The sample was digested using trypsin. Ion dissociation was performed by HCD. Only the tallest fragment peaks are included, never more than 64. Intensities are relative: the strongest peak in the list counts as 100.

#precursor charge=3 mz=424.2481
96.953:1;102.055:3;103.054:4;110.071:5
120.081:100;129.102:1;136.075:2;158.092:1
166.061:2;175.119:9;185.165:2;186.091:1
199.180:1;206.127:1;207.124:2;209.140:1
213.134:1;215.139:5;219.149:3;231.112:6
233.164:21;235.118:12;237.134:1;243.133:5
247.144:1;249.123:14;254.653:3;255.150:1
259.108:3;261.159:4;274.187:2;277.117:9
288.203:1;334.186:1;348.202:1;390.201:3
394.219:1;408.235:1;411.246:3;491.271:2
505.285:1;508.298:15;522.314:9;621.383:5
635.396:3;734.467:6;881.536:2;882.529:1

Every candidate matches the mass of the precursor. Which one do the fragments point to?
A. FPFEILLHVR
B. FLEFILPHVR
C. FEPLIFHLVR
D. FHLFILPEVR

B
b and y ions that find a matching peak: 4 for A, 11 for B, 3 for C and 2 for D.

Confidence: 99%
Peak annotations: 175.119: y1, 274.187: y2, 411.246: y3, 206.127: y3²⁺, 508.298: y4, 254.653: y4²⁺, 621.383: y5, 734.467: y6, 881.536: y7, 261.159: b2, 390.201: b3, 158.092: y1-NH3, 394.219: y3-NH3, 491.271: y4-NH3, 233.164: a2, 207.124: internal PH-CO, 209.140: internal HV-CO, 215.139: internal LE-CO, 235.118: internal PH, 237.134: internal HV, 243.133: internal LE, 249.123: internal EF-CO, 259.108: internal EF-H2O, 277.117: internal EF, 334.186: internal PHV, 348.202: internal LPH, 102.055: Imm-E, 110.071: Imm-H, 120.081: Imm-F